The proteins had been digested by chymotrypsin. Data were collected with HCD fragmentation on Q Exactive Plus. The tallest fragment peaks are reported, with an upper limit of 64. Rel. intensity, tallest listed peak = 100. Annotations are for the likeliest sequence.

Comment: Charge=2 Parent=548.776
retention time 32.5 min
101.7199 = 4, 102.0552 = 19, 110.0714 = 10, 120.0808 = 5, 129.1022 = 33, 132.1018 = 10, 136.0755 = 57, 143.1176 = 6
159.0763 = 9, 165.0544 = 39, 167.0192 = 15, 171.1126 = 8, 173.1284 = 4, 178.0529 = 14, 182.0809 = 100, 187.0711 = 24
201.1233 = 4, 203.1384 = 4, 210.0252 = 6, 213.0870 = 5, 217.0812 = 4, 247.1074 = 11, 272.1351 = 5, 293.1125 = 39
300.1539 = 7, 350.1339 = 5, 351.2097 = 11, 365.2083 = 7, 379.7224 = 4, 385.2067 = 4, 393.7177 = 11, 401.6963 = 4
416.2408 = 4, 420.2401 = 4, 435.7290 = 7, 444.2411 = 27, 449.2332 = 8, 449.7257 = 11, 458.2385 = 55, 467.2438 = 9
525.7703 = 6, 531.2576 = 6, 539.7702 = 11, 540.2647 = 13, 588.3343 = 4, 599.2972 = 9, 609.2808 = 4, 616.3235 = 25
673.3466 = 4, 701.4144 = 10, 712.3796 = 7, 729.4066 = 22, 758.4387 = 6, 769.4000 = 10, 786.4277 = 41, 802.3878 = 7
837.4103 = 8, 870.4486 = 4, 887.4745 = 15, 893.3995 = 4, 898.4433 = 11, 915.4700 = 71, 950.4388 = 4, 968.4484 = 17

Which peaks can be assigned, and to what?
182.0809: y1 +Y, 837.4103: y7, 968.4484: y8 +M, 416.2408: b3 +KMR, 616.3235: b5 +AE, 729.4066: b6 +L, 365.2083: b6^2+, 786.4277: b7 +G, 393.7177: b7^2+, 915.4700: b8 +E, 458.2385: b8^2+, 293.1125: y2-18, 350.1339: y3-18, 950.4388: y8-18, 599.2972: b5-17, 300.1539: b5-17^2+, 712.3796: b6-17, 769.4000: b7-17, 385.2067: b7-17^2+, 898.4433: b8-17, 449.2332: b8-18^2+, 449.7257: b8-17^2+, 701.4144: a6, 887.4745: a8, 539.7702: precursor-18^2+, 540.2647: precursor-17^2+, 143.1176: int LG-28, 159.0763: int GE-28, 171.1126: int LG, 187.0711: int GE, 102.0552: E immonium, 136.0755: Y immonium

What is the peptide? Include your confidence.
KMRAELGEY
Confidence: 99%
Other candidates: nothing close

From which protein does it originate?
Cytoplasmic dynein 1 heavy chain 1 (DYNC1H1, Q14204), residues 2509 to 2517.

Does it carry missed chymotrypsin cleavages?
Missed sites: 1, after L6.